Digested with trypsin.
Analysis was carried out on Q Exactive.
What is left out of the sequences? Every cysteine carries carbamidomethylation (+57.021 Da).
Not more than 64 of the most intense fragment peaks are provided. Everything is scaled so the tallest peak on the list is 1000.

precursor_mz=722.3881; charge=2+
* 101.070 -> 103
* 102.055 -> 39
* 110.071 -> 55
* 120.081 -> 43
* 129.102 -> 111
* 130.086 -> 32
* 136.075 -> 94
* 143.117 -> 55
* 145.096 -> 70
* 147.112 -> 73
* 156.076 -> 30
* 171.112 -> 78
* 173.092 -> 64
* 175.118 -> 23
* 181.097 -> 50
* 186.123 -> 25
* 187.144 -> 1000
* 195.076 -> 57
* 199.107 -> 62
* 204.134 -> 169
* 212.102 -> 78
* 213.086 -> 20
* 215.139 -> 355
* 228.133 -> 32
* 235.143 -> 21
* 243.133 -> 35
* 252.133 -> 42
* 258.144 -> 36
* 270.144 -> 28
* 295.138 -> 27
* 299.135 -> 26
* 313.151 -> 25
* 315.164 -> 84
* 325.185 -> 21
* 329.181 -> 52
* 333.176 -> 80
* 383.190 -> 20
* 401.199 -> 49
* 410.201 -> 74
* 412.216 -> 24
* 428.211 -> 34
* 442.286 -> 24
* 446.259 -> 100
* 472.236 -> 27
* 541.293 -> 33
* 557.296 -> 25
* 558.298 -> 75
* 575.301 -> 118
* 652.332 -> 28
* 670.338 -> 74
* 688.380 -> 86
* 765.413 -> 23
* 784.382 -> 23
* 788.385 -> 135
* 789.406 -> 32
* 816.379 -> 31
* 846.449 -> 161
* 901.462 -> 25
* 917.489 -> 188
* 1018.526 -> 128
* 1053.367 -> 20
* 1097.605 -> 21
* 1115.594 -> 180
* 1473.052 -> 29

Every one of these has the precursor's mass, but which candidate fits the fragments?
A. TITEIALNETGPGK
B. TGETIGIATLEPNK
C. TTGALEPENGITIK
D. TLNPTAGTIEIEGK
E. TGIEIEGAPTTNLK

Answer: D

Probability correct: 99%
Fragment assignments: y1 = 147.112, y2 = 204.134, y3 = 333.176, y4 = 446.259, y5 = 575.301, y6 = 688.380, y8 = 846.449, y9 = 917.489, y10 = 1018.526, y11 = 1115.594, y11++ = 558.298, b2 = 215.139, b3 = 329.181, y1-H2O = 129.102, y1-NH3 = 130.086, y2-H2O = 186.123, y3-H2O = 315.164, y5-H2O = 557.296, a2 = 187.144, internal-TA-CO = 145.096, internal-PT-CO = 171.112, internal-TA = 173.092, internal-PT-H2O = 181.097, internal-PT = 199.107, internal-NP = 212.102, internal-LN = 228.133, internal-IE = 243.133, internal-PTA-H2O = 252.133, internal-PTA = 270.144, internal-NPT-H2O = 295.138, internal-NPT = 313.151, internal-LNP = 325.185, internal-GTIE = 401.199, internal-PTAGT = 428.211, internal-PTAGTI = 541.293, imm E = 102.055